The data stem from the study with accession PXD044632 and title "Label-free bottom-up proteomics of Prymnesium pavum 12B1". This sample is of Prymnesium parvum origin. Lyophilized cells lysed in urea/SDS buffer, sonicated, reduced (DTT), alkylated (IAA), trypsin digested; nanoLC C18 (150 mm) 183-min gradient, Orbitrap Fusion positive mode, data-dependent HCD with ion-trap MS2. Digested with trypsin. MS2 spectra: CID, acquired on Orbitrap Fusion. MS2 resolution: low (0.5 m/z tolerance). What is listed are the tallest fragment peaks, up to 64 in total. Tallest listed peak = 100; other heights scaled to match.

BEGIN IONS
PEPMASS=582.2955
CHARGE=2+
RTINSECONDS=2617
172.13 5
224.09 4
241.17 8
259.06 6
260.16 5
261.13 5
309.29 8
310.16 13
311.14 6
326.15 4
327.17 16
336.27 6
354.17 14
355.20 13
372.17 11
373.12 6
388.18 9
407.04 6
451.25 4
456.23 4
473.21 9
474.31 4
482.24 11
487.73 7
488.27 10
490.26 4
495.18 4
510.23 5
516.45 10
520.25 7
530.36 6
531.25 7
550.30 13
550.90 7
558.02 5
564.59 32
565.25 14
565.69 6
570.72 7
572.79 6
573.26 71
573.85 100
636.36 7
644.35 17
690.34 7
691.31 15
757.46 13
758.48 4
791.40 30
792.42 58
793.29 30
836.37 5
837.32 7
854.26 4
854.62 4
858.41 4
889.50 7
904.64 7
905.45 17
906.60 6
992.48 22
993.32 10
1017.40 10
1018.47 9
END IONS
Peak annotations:
y3 +LQK	388.18
y4 +Q	516.45
y5 +Q	644.35
y6 +I	757.46
y7 +M[Oxidation]	904.64
y8^2 +A	488.27
b4	407.04
b5 +I	520.25
b8 +QQL	889.50
b9 +Q	1017.40
parent-H2O^2	573.26
y6 M+1	758.48
Proposed sequence: MGAM[Oxidation]IQQLQK, 0.98
Modified residues: oxidation on M4 | Chemical formula: C48H86N14O15S2 | Mass error: -6.4 ppm | Explained intensity: 22% | Bond coverage: 8 of 9 | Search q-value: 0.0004 | Observed mass: 1162.576 Da | Order not shown by the fragments: M1-G2